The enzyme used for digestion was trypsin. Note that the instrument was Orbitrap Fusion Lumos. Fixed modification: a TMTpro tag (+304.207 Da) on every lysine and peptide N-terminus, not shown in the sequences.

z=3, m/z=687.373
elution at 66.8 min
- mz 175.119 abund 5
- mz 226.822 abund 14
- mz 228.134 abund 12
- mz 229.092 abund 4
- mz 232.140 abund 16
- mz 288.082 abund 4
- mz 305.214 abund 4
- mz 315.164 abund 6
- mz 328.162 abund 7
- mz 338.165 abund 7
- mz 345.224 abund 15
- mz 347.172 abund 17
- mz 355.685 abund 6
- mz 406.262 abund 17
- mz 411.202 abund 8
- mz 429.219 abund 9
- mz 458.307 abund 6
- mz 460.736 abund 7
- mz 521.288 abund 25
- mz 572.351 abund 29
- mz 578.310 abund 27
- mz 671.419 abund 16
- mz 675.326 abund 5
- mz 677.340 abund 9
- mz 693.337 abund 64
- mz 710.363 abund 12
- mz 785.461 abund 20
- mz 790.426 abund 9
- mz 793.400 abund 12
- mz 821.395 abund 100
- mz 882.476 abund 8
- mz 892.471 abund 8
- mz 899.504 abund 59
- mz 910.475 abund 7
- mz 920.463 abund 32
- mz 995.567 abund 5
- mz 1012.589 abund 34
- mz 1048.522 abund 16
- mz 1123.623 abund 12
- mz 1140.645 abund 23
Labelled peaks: 821.395 b5+, 693.337 b4+, 899.504 y8+, 1012.589 y9+, 920.463 b6+, 572.351 y5+, 578.310 b3+, 521.288 b2+, 1140.645 y10+, 785.461 y7+, 406.262 b1+, 1048.522 b7+, 671.419 y6+, 232.140 y2+, 345.224 y3+, 793.400 a5+, 1123.623 y10-NH3+, 228.134 internal QV, 892.471 a6+, 882.476 y8-NH3+, 328.162 internal NNV, 458.307 y4+, 995.567 y9-NH3+, 175.119 y1+, 675.326 b4-H2O+, 229.092 internal NN, 305.214 whole tag, 288.082 internal DGD
Peptide candidates: {"TDGDQVQINNVNILGR": "99%"}
Elemental formula: C80[13C]7H147N25[15N]2O30 | Calculated monoisotopic mass: 2059.0983 Da | Cleavages seen: 15 of 15 | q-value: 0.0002 | Measured neutral mass: 2059.097 Da